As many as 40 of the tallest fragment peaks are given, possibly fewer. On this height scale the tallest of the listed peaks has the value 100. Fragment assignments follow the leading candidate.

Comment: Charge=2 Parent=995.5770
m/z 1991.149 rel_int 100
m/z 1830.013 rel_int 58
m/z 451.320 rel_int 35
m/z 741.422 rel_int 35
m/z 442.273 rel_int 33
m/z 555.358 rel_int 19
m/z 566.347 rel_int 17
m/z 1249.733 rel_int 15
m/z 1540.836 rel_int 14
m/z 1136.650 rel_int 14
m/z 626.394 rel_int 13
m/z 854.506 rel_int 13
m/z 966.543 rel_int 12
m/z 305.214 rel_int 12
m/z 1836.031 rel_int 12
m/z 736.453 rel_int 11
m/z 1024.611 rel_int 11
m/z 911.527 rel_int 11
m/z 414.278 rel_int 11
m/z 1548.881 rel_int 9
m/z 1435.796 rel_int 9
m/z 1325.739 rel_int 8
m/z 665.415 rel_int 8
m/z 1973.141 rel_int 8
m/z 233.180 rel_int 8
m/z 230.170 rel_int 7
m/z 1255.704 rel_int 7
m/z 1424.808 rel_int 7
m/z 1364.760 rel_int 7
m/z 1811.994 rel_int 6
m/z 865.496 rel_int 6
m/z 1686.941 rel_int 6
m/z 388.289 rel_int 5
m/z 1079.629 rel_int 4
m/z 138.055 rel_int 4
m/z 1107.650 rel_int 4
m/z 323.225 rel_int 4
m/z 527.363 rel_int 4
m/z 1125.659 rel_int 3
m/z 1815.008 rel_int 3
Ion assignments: [(451.320, "y1"), (566.347, "y2"), (665.415, "y3"), (736.453, "y4"), (865.496, "y5"), (966.543, "y6"), (1079.629, "y7"), (1136.650, "y8"), (1249.733, "y9"), (1364.760, "y10"), (1435.796, "y11"), (1548.881, "y12"), (442.273, "b1"), (555.358, "b2"), (626.394, "b3"), (741.422, "b4"), (854.506, "b5"), (911.527, "b6"), (1024.611, "b7"), (1125.659, "b8"), (1325.739, "b10"), (1424.808, "b11"), (1107.650, "b8-H2O"), (414.278, "a1"), (527.363, "a2"), (305.214, "cleaved tag")]
Likeliest peptide: [TMTpro]-HLADLGLTEAVDK[TMTpro]
Reliability: 0.99
PTMs: a TMTpro tag on the N-terminus and a TMTpro tag on K13; Formula: C76[13C]14H150N18[15N]4O27; Mass error: +0.1 ppm; Matched intensity: 58%; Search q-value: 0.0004; From protein: Serpin H1 (SERPINH1, A0A9F2REF2); Protein's organism: Python bivittatus

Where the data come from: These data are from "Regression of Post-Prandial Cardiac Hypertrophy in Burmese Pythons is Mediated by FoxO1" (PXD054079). Sample: Python bivittatus. The proteins had been digested by trypsin. Mass spectrometer: Q Exactive HF-X. Charge deconvolution was applied to those fragments whose charge was readable.